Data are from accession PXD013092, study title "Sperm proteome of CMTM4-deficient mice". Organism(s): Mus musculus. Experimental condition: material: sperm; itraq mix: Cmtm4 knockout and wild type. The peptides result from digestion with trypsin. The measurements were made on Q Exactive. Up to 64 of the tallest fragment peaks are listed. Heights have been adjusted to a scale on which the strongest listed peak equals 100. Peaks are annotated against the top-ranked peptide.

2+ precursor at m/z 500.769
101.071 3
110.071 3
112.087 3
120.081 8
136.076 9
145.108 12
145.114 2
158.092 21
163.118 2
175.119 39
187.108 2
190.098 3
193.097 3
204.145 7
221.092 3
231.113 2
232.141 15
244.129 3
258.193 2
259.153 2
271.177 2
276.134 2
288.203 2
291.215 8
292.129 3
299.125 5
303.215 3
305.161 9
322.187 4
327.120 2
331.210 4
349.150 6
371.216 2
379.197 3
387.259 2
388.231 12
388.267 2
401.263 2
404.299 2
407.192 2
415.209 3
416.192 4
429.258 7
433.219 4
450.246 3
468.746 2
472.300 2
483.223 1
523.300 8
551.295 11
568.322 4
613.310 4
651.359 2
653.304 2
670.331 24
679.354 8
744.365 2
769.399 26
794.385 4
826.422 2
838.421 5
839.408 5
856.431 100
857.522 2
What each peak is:
mz,ion
101.071,Q immonium
112.087,R-NH3 immonium
120.081,F immonium
136.076,Y immonium
145.108,whole tag
158.092,y1-NH3+
175.119,y1+
193.097,internal GY-CO
204.145,a1+
221.092,internal GY
232.141,b1+
276.134,internal QF
292.129,internal YQ
303.215,a2+
305.161,y2-NH3+
322.187,y2+
331.210,b2+
349.150,internal GYQ
388.231,b3+
433.219,y3-NH3+
450.246,y3+
523.300,a4+
551.295,b4+
613.310,y4+
651.359,a5+
653.304,y5-NH3+
670.331,y5+
679.354,b5+
769.399,y6+
826.422,b6+
Leading candidate: (itraq4)-SVGYQFR - very strong, 99%
Formula: C43[13C]3H69N12[15N]O12 | Calculated mass: 999.5260 Da | Intensity explained: 57% | Cleavages seen: 6 of 6 | From protein: Unconventional myosin-Vb (Myo5b, P21271) | Residues: 632-638 | Species: Mus musculus